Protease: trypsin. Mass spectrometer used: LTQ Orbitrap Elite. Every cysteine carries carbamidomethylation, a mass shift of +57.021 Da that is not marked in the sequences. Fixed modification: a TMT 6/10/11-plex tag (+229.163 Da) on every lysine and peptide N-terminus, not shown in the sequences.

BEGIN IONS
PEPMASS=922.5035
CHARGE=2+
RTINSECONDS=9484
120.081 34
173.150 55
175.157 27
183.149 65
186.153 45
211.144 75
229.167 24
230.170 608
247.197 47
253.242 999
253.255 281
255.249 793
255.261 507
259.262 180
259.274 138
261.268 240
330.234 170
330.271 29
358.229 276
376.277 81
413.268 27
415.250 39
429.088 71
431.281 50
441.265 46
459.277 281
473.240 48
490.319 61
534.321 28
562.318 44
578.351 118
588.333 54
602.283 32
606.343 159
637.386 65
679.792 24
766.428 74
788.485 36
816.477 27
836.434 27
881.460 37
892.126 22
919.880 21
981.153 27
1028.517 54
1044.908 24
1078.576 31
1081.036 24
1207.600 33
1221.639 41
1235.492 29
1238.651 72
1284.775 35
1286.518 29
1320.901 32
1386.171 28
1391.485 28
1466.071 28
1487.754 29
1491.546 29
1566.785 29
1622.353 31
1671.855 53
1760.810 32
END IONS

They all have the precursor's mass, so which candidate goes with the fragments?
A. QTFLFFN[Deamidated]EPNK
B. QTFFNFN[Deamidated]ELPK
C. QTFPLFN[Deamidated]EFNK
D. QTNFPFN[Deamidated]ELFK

C: QTFPLFN[Deamidated]EFNK. b and y ions matched: 6 for A, 5 for B, 13 for C and 3 for D.

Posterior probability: 99%
Peak annotations: 120.081 -> imm F, 230.170 -> whole tag, 330.234 -> a1, 358.229 -> b1, 376.277 -> y1, 431.281 -> a2, 441.265 -> b2-H2O, 459.277 -> b2, 473.240 -> PLFN[Deamidated] internal, 490.319 -> y2, 578.351 -> a3, 588.333 -> b3-H2O, 602.283 -> PLFN[Deamidated]E internal, 606.343 -> b3, 637.386 -> y3, 766.428 -> y4, 788.485 -> a5, 816.477 -> b5, 881.460 -> y5, 1028.517 -> y6, 1078.576 -> b7, 1207.600 -> b8, 1221.639 -> y8-NH3, 1238.651 -> y8